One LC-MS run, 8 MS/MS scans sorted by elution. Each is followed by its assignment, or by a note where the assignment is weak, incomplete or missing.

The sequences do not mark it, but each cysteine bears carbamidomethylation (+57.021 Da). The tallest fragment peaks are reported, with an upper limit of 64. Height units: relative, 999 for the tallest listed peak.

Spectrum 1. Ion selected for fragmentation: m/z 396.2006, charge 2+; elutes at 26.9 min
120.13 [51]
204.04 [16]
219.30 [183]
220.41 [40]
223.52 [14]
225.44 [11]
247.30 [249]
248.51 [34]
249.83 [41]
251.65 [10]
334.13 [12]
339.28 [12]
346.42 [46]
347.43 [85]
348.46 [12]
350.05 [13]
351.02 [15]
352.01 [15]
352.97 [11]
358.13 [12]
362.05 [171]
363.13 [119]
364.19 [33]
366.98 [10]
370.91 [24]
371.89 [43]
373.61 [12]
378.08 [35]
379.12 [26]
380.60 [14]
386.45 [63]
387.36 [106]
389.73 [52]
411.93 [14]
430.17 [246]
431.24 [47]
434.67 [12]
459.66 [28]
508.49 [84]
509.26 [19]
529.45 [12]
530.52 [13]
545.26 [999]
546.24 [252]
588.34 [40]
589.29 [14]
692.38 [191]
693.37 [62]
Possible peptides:
  VFDPEGK, probability 75%
Fragment annotation:
120.13 [51] Imm-F
204.04 [16] unassigned
219.30 [183] a2
220.41 [40] unassigned
223.52 [14] unassigned
225.44 [11] unassigned
247.30 [249] b2
248.51 [34] unassigned
249.83 [41] unassigned
251.65 [10] unassigned
334.13 [12] unassigned
339.28 [12] unassigned
346.42 [46] unassigned
347.43 [85] unassigned
348.46 [12] unassigned
350.05 [13] unassigned
351.02 [15] unassigned
352.01 [15] unassigned
352.97 [11] unassigned
358.13 [12] unassigned
362.05 [171] b3
363.13 [119] unassigned
364.19 [33] unassigned
366.98 [10] unassigned
370.91 [24] unassigned
371.89 [43] unassigned
373.61 [12] unassigned
378.08 [35] unassigned
379.12 [26] unassigned
380.60 [14] unassigned
386.45 [63] unassigned
387.36 [106] parent-H2O²⁺
389.73 [52] unassigned
411.93 [14] unassigned
430.17 [246] y4
431.24 [47] unassigned
434.67 [12] unassigned
459.66 [28] unassigned
508.49 [84] unassigned
509.26 [19] unassigned
529.45 [12] unassigned
530.52 [13] unassigned
545.26 [999] y5
546.24 [252] y5 13C
588.34 [40] b5
589.29 [14] b5 13C
692.38 [191] y6
693.37 [62] y6 13C

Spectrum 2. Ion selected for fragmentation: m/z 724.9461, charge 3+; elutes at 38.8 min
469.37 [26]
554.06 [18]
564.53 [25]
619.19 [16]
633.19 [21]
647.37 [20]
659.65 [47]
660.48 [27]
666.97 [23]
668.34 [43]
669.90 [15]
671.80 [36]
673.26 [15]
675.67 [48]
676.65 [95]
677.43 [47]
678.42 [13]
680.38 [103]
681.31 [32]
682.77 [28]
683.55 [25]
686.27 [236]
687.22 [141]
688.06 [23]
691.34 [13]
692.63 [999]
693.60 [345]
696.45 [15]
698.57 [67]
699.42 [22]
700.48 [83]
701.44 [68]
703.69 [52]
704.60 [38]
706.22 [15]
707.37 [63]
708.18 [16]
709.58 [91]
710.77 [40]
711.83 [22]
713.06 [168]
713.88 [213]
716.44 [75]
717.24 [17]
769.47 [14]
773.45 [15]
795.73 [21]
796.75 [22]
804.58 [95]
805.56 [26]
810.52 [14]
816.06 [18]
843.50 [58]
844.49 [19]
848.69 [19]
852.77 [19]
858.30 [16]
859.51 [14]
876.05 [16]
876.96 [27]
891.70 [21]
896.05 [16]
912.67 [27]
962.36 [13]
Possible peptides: unidentified

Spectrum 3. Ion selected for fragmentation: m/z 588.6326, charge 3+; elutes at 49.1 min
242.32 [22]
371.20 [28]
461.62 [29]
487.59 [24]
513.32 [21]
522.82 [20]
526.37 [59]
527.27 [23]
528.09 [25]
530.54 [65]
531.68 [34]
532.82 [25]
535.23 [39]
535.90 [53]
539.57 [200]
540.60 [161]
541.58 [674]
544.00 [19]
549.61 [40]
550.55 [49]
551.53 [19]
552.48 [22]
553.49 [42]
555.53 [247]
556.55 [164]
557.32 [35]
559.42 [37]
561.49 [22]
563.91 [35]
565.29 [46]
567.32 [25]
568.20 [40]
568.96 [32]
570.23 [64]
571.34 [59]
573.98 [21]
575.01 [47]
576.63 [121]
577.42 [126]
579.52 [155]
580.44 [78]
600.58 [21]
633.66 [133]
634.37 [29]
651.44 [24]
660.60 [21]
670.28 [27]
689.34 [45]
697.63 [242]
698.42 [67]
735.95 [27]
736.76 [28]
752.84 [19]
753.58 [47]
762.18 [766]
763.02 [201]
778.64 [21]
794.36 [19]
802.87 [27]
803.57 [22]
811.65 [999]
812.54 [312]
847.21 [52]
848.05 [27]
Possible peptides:
  AAVEQLTEEQKNEFK, probability 95%
Chemical formula: C76H122N20O28; Monoisotopic mass: 1762.8737 Da; Precursor error: +1.3 ppm; Source protein: Troponin C, slow skeletal and cardiac muscles (Tnnc1, P19123); Location: 7-21; Organism: Mus musculus
Fragment annotation:
242.32 [22] unassigned
371.20 [28] b4
461.62 [29] unassigned
487.59 [24] unassigned
513.32 [21] unassigned
522.82 [20] unassigned
526.37 [59] unassigned
527.27 [23] unassigned
528.09 [25] unassigned
530.54 [65] unassigned
531.68 [34] unassigned
532.82 [25] unassigned
535.23 [39] unassigned
535.90 [53] unassigned
539.57 [200] unassigned
540.60 [161] unassigned
541.58 [674] y13³⁺ or b10-H2O²⁺
544.00 [19] unassigned
549.61 [40] unassigned
550.55 [49] unassigned
551.53 [19] unassigned
552.48 [22] unassigned
553.49 [42] unassigned
555.53 [247] unassigned
556.55 [164] unassigned
557.32 [35] unassigned
559.42 [37] unassigned
561.49 [22] unassigned
563.91 [35] unassigned
565.29 [46] unassigned
567.32 [25] unassigned
568.20 [40] unassigned
568.96 [32] unassigned
570.23 [64] unassigned
571.34 [59] unassigned
573.98 [21] unassigned
575.01 [47] unassigned
576.63 [121] y9²⁺
577.42 [126] unassigned
579.52 [155] unassigned
580.44 [78] unassigned
600.58 [21] unassigned
633.66 [133] y10²⁺
634.37 [29] unassigned
651.44 [24] unassigned
660.60 [21] unassigned
670.28 [27] unassigned
689.34 [45] unassigned
697.63 [242] y11²⁺
698.42 [67] unassigned
735.95 [27] unassigned
736.76 [28] unassigned
752.84 [19] unassigned
753.58 [47] unassigned
762.18 [766] y12²⁺
763.02 [201] unassigned
778.64 [21] unassigned
794.36 [19] unassigned
802.87 [27] unassigned
803.57 [22] unassigned
811.65 [999] y13²⁺
812.54 [312] unassigned
847.21 [52] unassigned
848.05 [27] unassigned

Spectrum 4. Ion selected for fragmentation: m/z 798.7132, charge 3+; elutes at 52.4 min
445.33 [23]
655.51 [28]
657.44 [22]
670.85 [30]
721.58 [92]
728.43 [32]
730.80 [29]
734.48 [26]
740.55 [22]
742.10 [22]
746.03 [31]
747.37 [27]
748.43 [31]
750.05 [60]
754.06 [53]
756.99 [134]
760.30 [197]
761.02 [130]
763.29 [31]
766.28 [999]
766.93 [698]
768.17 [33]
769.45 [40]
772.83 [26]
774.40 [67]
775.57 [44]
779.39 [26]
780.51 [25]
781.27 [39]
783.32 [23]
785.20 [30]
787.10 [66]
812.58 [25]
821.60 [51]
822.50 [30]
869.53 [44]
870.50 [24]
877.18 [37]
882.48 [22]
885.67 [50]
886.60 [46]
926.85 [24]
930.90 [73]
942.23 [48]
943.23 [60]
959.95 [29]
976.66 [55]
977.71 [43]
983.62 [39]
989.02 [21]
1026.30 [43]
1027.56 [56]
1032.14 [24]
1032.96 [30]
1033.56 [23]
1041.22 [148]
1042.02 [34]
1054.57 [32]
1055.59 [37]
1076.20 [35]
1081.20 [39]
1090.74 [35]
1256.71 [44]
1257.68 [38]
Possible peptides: no reliable match

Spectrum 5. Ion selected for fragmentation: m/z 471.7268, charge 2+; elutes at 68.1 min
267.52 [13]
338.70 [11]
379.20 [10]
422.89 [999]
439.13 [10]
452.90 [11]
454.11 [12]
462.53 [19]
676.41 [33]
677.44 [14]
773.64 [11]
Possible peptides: no peptide assigned

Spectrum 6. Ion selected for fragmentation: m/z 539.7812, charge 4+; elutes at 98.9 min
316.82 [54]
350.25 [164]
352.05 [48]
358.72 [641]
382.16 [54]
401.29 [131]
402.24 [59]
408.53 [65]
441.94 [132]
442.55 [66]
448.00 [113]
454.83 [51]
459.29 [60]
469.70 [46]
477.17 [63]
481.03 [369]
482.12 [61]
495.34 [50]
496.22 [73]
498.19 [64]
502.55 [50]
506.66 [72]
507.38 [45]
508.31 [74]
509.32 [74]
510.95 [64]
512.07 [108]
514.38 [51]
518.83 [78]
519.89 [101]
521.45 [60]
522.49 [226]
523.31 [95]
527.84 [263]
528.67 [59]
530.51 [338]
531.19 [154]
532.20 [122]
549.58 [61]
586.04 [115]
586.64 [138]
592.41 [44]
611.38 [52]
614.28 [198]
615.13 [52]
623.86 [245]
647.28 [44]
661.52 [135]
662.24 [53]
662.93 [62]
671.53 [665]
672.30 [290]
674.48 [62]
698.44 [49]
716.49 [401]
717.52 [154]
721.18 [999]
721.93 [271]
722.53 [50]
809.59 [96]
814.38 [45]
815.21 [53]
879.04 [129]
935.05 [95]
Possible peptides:
  RDSKLEAPAEEDVWEILR, probability 90%
Chemical formula: C94H150N26O32; Monoisotopic mass: 2155.0909 Da; Precursor error: +2.2 ppm; Source protein: Myosin-binding protein C, cardiac-type (Mybpc3, O70468); Location: 305-322; Organism: Mus musculus
Fragment annotation:
316.82 [54] unassigned
350.25 [164] unassigned
352.05 [48] unassigned
358.72 [641] y5²⁺
382.16 [54] unassigned
401.29 [131] y3
402.24 [59] unassigned
408.53 [65] unassigned
441.94 [132] unassigned
442.55 [66] unassigned
448.00 [113] unassigned
454.83 [51] unassigned
459.29 [60] unassigned
469.70 [46] unassigned
477.17 [63] unassigned
481.03 [369] b13³⁺
482.12 [61] unassigned
495.34 [50] unassigned
496.22 [73] unassigned
498.19 [64] unassigned
502.55 [50] unassigned
506.66 [72] unassigned
507.38 [45] unassigned
508.31 [74] unassigned
509.32 [74] unassigned
510.95 [64] unassigned
512.07 [108] unassigned
514.38 [51] unassigned
518.83 [78] unassigned
519.89 [101] unassigned
521.45 [60] unassigned
522.49 [226] unassigned
523.31 [95] unassigned
527.84 [263] unassigned
528.67 [59] unassigned
530.51 [338] y4
531.19 [154] unassigned
532.20 [122] unassigned
549.58 [61] unassigned
586.04 [115] y9-H2O²⁺ or b15³⁺
586.64 [138] unassigned
592.41 [44] unassigned
611.38 [52] unassigned
614.28 [198] b11²⁺
615.13 [52] unassigned
623.86 [245] b16³⁺
647.28 [44] unassigned
661.52 [135] b17³⁺ or y17-H2O³⁺
662.24 [53] unassigned
662.93 [62] unassigned
671.53 [665] b12²⁺
672.30 [290] unassigned
674.48 [62] unassigned
698.44 [49] y5-H2O
716.49 [401] y5
717.52 [154] y5 13C
721.18 [999] b13²⁺
721.93 [271] unassigned
722.53 [50] unassigned
809.59 [96] unassigned
814.38 [45] unassigned
815.21 [53] unassigned
879.04 [129] unassigned
935.05 [95] b16²⁺

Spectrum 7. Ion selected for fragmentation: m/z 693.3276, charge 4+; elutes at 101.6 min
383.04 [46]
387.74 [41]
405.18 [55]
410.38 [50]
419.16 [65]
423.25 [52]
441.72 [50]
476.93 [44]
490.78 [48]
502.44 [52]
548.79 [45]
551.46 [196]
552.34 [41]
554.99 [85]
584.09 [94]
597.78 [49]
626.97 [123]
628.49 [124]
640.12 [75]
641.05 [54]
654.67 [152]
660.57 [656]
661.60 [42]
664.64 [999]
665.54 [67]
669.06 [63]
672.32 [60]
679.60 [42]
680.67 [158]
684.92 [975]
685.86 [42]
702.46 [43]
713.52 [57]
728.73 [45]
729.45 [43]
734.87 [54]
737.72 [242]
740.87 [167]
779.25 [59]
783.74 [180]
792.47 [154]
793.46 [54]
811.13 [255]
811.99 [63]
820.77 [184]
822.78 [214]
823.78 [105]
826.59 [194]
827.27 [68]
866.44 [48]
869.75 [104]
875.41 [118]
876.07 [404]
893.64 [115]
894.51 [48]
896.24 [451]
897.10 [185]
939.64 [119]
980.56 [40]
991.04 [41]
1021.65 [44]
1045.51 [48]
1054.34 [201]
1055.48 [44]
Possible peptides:
  KRIEGGSS(ph)NVFSMFEQTQIQEFK, probability 45%
  KRIEGGSSNVFS(ph)MFEQTQIQEFK, probability 45%
  KRIEGGS(ph)SNVFSMFEQTQIQEFK, probability 10%
Same sequence; the site is what is uncertain.
Fragment annotation for the first candidate:
383.04 [46] unassigned
387.74 [41] unassigned
405.18 [55] unassigned
410.38 [50] unassigned
419.16 [65] unassigned
423.25 [52] y3
441.72 [50] unassigned
476.93 [44] unassigned
490.78 [48] unassigned
502.44 [52] unassigned
548.79 [45] unassigned
551.46 [196] y4
552.34 [41] y4 13C
554.99 [85] b10²⁺
584.09 [94] unassigned
597.78 [49] unassigned
626.97 [123] b16³⁺
628.49 [124] b11²⁺
640.12 [75] unassigned
641.05 [54] unassigned
654.67 [152] unassigned
660.57 [656] b17³⁺
661.60 [42] unassigned
664.64 [999] y5
665.54 [67] y5 13C
669.06 [63] unassigned
672.32 [60] unassigned
679.60 [42] unassigned
680.67 [158] unassigned
684.92 [975] unassigned
685.86 [42] unassigned
702.46 [43] unassigned
713.52 [57] unassigned
728.73 [45] unassigned
729.45 [43] unassigned
734.87 [54] unassigned
737.72 [242] b13²⁺
740.87 [167] unassigned
779.25 [59] unassigned
783.74 [180] b20³⁺
792.47 [154] y6
793.46 [54] y6 13C
811.13 [255] b14²⁺
811.99 [63] unassigned
820.77 [184] unassigned
822.78 [214] unassigned
823.78 [105] unassigned
826.59 [194] b15-H3PO4²⁺ or b21³⁺
827.27 [68] unassigned
866.44 [48] unassigned
869.75 [104] unassigned
875.41 [118] unassigned
876.07 [404] unassigned
893.64 [115] y7
894.51 [48] y7 13C
896.24 [451] unassigned
897.10 [185] unassigned
939.64 [119] b16²⁺
980.56 [40] unassigned
991.04 [41] unassigned
1021.65 [44] y8
1045.51 [48] unassigned
1054.34 [201] b18²⁺
1055.48 [44] unassigned

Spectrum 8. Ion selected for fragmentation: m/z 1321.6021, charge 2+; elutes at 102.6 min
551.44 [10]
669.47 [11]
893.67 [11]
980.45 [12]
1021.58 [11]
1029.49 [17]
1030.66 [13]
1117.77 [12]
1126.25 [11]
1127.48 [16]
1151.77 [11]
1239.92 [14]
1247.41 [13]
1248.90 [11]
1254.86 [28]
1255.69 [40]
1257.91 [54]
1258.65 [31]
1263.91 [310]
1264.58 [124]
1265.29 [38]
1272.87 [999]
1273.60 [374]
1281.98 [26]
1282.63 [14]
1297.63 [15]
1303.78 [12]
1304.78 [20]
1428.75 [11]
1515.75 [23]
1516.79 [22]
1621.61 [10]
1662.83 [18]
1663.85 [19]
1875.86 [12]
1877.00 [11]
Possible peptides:
  RIEGGSS(ph)NVFSMFEQTQIQEFK, probability 50%
  RIEGGS(ph)SNVFSMFEQTQIQEFK, probability 40%
Same sequence; the site is what is uncertain.
Fragment annotation for the first candidate:
551.44 [10] unassigned
669.47 [11] b7-H3PO4
893.67 [11] unassigned
980.45 [12] b9
1021.58 [11] y8
1029.49 [17] b10-H3PO4
1030.66 [13] b10-H3PO4 13C
1117.77 [12] unassigned
1126.25 [11] unassigned
1127.48 [16] b10
1151.77 [11] unassigned
1239.92 [14] unassigned
1247.41 [13] unassigned
1248.90 [11] unassigned
1254.86 [28] unassigned
1255.69 [40] unassigned
1257.91 [54] unassigned
1258.65 [31] unassigned
1263.91 [310] unassigned
1264.58 [124] unassigned
1265.29 [38] unassigned
1272.87 [999] parent-H3PO4²⁺
1273.60 [374] unassigned
1281.98 [26] unassigned
1282.63 [14] unassigned
1297.63 [15] y10
1303.78 [12] unassigned
1304.78 [20] unassigned
1428.75 [11] unassigned
1515.75 [23] y12
1516.79 [22] y12 13C
1621.61 [10] unassigned
1662.83 [18] unassigned
1663.85 [19] unassigned
1875.86 [12] unassigned
1877.00 [11] unassigned

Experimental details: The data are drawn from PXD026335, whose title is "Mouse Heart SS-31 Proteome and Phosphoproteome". Sample from Mus musculus. The sample: material: heart; extract: phosphopeptide enrichment (Fe-IMAC); method: LTQ Orbitrap Velos, CID ion trap MS/MS. The proteins underwent trypsin digestion. The peptide ions were fragmented by CID. Low-resolution MS/MS; allow 0.5 m/z on fragment masses.